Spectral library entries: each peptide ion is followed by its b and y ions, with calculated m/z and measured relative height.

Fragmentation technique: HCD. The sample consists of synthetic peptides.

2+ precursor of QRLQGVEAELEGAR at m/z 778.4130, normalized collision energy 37
175.119 (999) "y1"
285.167 (250) "b2"
303.178 (416) "y3"
526.310 (166) "b4"
545.304 (250) "y5"
674.347 (166) "y6"
714.384 (250) "y13²⁺"
745.384 (250) "y7"
811.442 (166) "b7"
874.427 (250) "y8"
882.479 (83) "b8"
1011.522 (333) "b9"
1030.516 (333) "y10"
1124.606 (83) "b10"
1158.575 (250) "y11"
1253.648 (250) "b11"
1271.659 (250) "y12"

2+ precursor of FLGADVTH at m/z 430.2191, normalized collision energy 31
156.077 (430) "y1"
257.124 (430) "y2"
261.160 (150) "b2"
318.181 (50) "b3"
356.193 (70) "y3"
356.685 (30) "y7²⁺"
471.220 (80) "y4"
542.257 (60) "y5"
599.278 (999) "y6"
712.362 (200) "y7"

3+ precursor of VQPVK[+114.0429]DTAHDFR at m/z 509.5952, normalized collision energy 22
228.134 (180) "b2"
322.187 (40) "y2"
552.265 (20) "y8²⁺"
601.799 (10) "y9²⁺"
650.326 (999) "y10²⁺"

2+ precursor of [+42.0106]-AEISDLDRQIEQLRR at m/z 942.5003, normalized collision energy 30
175.119 (999) "y1"
243.098 (40) "b2"
331.220 (10) "y2"
356.182 (40) "b3"
471.778 (70) "y7²⁺"
549.828 (799) "y8²⁺"
572.363 (90) "y4"
663.884 (360) "y10²⁺"
721.397 (20) "y11²⁺"
821.455 (120) "y13²⁺"
855.444 (440) "b14²⁺"
1070.511 (20) "b9"
1183.595 (30) "b10"
1312.638 (80) "b11"
1553.781 (10) "b13"
1709.882 (130) "b14"

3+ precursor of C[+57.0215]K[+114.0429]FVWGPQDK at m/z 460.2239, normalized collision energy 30
147.113 (110) "y1"
244.129 (180) "y4²⁺"
262.140 (150) "y2"
272.640 (40) "y5²⁺"
365.680 (40) "y6²⁺"
390.198 (80) "y3"
403.176 (90) "b2"
418.200 (80) "b5²⁺"
446.710 (20) "b6²⁺"
487.251 (509) "y4"
544.273 (999) "y5"
550.244 (230) "b3"
559.266 (20) "b8²⁺"
649.313 (270) "b4"
730.352 (430) "y6"
829.420 (40) "y7"
835.392 (30) "b5"
892.413 (20) "b6"

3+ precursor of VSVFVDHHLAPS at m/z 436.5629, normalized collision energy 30
106.050 (30) "y1"
187.108 (200) "b2"
203.103 (999) "y2"
274.140 (60) "y3"
286.176 (10) "b3"
433.245 (10) "b4"
461.233 (80) "b8²⁺"
511.756 (30) "y9²⁺"
517.775 (50) "b9²⁺"
524.283 (10) "y5"
553.293 (30) "b10²⁺"
561.291 (10) "y10²⁺"
604.807 (20) "y11²⁺"
661.342 (20) "y6"
776.369 (20) "y7"
784.399 (10) "b7"
875.437 (20) "y8"
921.458 (70) "b8"
1022.505 (30) "y9"

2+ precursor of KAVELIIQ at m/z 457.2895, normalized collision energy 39
147.076 (999) "y1"
200.139 (30) "b2"
260.160 (210) "y2"
299.208 (100) "b3"
428.250 (80) "b4"
541.334 (310) "b5"
654.419 (190) "b6"
767.503 (10) "b7"

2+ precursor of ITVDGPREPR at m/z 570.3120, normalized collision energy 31
175.119 (60) "y1"
215.139 (40) "b2"
272.172 (769) "y2"
327.688 (10) "y5²⁺"
356.198 (999) "y6²⁺"
413.712 (20) "y7²⁺"
429.234 (10) "b4"
513.770 (20) "y9²⁺"
739.410 (30) "b7"
826.417 (30) "y7"
868.452 (529) "b8"
965.505 (30) "b9"

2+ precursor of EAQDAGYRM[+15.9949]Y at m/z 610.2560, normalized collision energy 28
182.081 (40) "y1"
201.087 (70) "b2"
329.117 (50) "y2"
329.146 (60) "b3"
353.155 (20) "y5²⁺"
388.673 (30) "y6²⁺"
444.173 (50) "b4"
446.201 (10) "b8²⁺"
485.218 (260) "y3"
510.216 (130) "y8²⁺"
515.210 (50) "b5"
519.719 (10) "b9²⁺"
545.735 (30) "y9²⁺"
572.231 (10) "b6"
648.281 (200) "y4"
705.302 (999) "y5"
776.340 (490) "y6"
891.367 (699) "y7"
1019.425 (150) "y8"
1038.431 (10) "b9"
1090.462 (10) "y9"